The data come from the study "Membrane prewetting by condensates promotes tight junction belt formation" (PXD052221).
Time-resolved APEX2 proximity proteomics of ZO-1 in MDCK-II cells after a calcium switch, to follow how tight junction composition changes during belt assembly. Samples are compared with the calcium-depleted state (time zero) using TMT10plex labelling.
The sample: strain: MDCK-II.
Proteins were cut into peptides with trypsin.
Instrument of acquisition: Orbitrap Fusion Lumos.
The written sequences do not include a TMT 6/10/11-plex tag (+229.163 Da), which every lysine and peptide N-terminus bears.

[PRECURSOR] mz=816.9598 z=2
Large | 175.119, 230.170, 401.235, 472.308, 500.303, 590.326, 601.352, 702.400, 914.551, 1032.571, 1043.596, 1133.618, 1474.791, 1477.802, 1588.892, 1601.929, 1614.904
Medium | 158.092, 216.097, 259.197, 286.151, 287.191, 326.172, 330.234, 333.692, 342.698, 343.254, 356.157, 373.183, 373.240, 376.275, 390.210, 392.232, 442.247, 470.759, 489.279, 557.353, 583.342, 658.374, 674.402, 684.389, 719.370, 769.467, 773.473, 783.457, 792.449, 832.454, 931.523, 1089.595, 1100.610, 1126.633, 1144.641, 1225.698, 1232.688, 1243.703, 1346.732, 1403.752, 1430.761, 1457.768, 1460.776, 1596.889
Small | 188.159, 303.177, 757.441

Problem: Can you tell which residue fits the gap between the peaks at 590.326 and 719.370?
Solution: The two peaks differ by 129.044; this matches glutamate (E), residue mass 129.043.

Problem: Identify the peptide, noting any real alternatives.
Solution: GNVTTVIETVSQR, probability 99%

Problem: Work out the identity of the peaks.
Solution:
y(1)-17	158.092
y(1)	175.119
int. SQ	216.097
whole tag	230.170
a(1)	259.197
y(2)-17	286.151
b(1)	287.191
y(2)	303.177
y(3)-17	373.183
a(2)	373.240
y(3)	390.210
b(2)	401.235
a(3)	472.308
y(4)	489.279
b(3)	500.303
b(4)-18	583.342
y(5)	590.326
b(4)	601.352
a(5)	674.402
b(5)-18	684.389
b(5)	702.400
y(6)	719.370
b(6)-18	783.457
y(7)	832.454
b(7)	914.551
y(8)	931.523
y(9)	1032.571
b(8)	1043.596
b(9)-18	1126.633
y(10)	1133.618
b(9)	1144.641
b(10)-18	1225.698
y(11)	1232.688
b(10)	1243.703
y(12)	1346.732

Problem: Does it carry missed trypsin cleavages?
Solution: There are none.

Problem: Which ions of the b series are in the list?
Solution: b1, b2, b3, b4, b5, b7, b8, b9 and b10.

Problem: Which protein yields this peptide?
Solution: Complex I assembly factor ACAD9, mitochondrial (A0A8C0NPI6), residues 458 to 470; it is shared, with other genes numbering 4.